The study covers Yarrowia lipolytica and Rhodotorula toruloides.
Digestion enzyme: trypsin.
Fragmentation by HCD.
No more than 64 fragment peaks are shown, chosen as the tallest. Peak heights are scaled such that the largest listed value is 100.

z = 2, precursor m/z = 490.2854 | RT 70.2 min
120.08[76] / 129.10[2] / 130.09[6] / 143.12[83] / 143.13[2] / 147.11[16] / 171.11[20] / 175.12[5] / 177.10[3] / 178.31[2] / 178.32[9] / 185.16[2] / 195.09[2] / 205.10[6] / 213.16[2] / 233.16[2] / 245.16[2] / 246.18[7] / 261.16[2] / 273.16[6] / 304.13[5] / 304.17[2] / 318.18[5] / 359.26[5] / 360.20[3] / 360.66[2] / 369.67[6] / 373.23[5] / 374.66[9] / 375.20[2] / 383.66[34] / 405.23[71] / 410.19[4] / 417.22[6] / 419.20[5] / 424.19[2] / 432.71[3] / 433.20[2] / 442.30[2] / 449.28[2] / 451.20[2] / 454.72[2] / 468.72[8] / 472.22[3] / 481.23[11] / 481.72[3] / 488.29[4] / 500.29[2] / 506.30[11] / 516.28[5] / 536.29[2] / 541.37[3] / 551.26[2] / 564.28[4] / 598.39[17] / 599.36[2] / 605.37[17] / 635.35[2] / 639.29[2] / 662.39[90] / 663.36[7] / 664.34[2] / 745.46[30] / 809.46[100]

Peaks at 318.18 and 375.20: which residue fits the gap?
The residue mass of glycine (G) is 57.02, which matches the gap of 57.02.

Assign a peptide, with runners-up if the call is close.
GLFGVM(+15.99)LVK
How sure: secure

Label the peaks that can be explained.
imm(F) 120.08; y1-H2O 129.10; y1-NH3 130.09; a2 143.12; y1 147.11; b2 171.11; FG-CO internal 177.10; LV-CO internal 185.16; FG internal 205.10; LV internal 213.16; LF-CO internal 233.16; y2 246.18; LF internal 261.16; GVM(+15.99) internal 304.13; FGV internal 304.17; b3 318.18; y3 359.26; VM(+15.99)L internal 360.20; y7-CH4SO 2+ 373.23; b4 375.20; y7 2+ 405.23; GVM(+15.99)L internal 417.22; y4-CH4SO 442.30; FGVM(+15.99) internal 451.20; y4-H2O 488.29; y4 506.30; y5-CH4SO 541.37; y6-CH4SO 598.39; y5 605.37; y6 662.39; y7-CH4SO 745.46; y7 809.46

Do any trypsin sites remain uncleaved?
Count: 0.

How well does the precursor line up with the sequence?
Referenced to the computed m/z of 490.2859, the error is -1.0 ppm.